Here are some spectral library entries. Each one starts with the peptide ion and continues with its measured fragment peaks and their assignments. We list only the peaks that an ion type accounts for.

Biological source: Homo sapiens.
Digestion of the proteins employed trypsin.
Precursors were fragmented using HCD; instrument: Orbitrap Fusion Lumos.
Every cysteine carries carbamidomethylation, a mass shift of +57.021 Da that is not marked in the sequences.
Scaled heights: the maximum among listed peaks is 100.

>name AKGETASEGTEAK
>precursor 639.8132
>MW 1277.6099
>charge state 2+
Product m/z  Relative [%] Annotation
--------------------------------------
129.102      100          y1-H2O+
130.086      5            y1-NH3+
147.113      11           y1+
159.077      2            int(AS)
183.113      4            b2-NH3+
186.124      2            int(KG)
200.140      14           b2+
201.124      2            y2-NH3+
218.150      13           y2+
257.162      4            b3+
288.118      3            int(GET)
315.170      2            int(KGE)
329.183      4            y3-H2O+
347.194      3            y3+
379.168      4            b8-NH3++
386.205      3            b4+
448.244      5            y4+
487.253      3            b5+
505.266      14           y5+
540.282      3            b6-H2O+
595.297      3            y12-H2O++
604.297      8            y12++
634.302      3            y6+
721.340      15           y7+
792.379      10           y8+
893.427      18           y9+
1022.461     5            y10+
1043.461     4            b11-H2O+
1061.484     11           b11+
1079.493     42           y11+
END
Probability: 99%